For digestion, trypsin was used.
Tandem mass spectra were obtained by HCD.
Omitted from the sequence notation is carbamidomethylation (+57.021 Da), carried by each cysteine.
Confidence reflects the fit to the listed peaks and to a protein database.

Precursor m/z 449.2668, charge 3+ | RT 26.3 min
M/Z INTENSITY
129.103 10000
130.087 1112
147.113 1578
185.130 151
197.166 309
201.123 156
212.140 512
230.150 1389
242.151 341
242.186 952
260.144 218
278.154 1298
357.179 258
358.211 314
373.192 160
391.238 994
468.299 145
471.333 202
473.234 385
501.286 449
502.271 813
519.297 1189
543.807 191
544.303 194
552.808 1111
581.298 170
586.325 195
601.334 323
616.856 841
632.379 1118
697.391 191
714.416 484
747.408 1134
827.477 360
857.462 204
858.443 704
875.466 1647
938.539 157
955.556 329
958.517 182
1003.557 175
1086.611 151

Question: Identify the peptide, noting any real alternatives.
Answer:
1) IKTKQDIQIMK (0.99)

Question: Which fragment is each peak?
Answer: 129.103: y1-18 | 130.087: y1-17 | 147.113: y1 | 212.140: internal KT-18 | 230.150: internal KT | 242.151: internal IQ | 242.186: b2 | 260.144: y2-18 | 278.154: y2 | 357.179: internal QDI | 358.211: internal TKQ | 373.192: internal QIM | 391.238: y3 | 471.333: b4 | 473.234: internal TKQD | 501.286: y4-18 | 502.271: y4-17 | 519.297: y4 | 543.807: y9-18(2+) | 544.303: y9-18(2+) isotope | 552.808: y9(2+) | 616.856: y10(2+) | 632.379: y5 | 697.391: b6-17 | 714.416: b6 | 747.408: y6 | 857.462: y7-18 | 858.443: y7-17 | 875.466: y7 | 938.539: b8-17 | 955.556: b8 | 1003.557: y8

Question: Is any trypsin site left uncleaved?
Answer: The enzyme failed to cut after K2 and K4, giving a count of 2.